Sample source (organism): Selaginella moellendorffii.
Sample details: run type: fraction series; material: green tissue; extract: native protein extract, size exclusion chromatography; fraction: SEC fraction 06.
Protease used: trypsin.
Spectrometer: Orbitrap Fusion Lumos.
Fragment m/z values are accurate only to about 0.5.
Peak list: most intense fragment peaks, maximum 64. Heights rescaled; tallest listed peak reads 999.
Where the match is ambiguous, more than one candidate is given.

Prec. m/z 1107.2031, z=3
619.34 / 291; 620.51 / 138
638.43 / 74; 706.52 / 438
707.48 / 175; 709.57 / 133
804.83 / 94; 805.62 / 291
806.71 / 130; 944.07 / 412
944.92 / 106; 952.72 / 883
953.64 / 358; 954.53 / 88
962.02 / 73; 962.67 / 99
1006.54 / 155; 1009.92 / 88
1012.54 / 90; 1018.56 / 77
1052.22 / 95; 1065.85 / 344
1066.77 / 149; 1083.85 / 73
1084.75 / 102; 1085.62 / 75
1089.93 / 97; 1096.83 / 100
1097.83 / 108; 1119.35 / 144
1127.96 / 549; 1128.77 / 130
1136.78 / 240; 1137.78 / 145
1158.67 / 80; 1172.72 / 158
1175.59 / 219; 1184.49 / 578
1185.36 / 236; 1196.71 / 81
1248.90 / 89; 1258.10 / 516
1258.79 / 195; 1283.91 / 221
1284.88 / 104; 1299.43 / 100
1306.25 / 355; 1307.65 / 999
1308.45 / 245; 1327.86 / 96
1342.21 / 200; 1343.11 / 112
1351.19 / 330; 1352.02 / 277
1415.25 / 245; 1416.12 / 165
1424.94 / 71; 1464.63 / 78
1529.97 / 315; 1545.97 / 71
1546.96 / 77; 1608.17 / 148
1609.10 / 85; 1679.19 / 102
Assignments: 619.34: y5; 706.52: y6 +S; 805.62: y7 +V; 952.72: y8 +F; 1065.85: y9 +L; 1136.78: y10 +A; 1283.91: y11 +F; 1012.54: y18 2+; 638.43: b6; 709.57: b7 +A; 804.83: b16 2+; 962.02: b19 2+ +ADE; 1018.56: b20 2+ +L; 1127.96: b22 2+ +FA; 1184.49: b23 2+ +L; 1258.10: b24 2+ +F; 1415.25: b27 2+ +VSE; 1009.92: b20-H2O 2+; 1196.71: a12; 620.51: y5 isotope; 707.48: y6 isotope; 953.64: y8 isotope; 1066.77: y9 isotope; 1137.78: y10 isotope; 1284.88: y11 isotope
Top candidate: TYQTGSAPTTSEAQAIADELFALFVSEEVDK via the M+1 peak [uncertain]; else TYQTGSAPTTSEAQ[+0.9840]AIADELFALFVSEEVDK [outside chance]; else TYQ[+0.9840]TGSAPTTSEAQAIADELFALFVSEEVDK [outside chance]
Precursor neutral mass: 3318.587 Da (M+1 peak)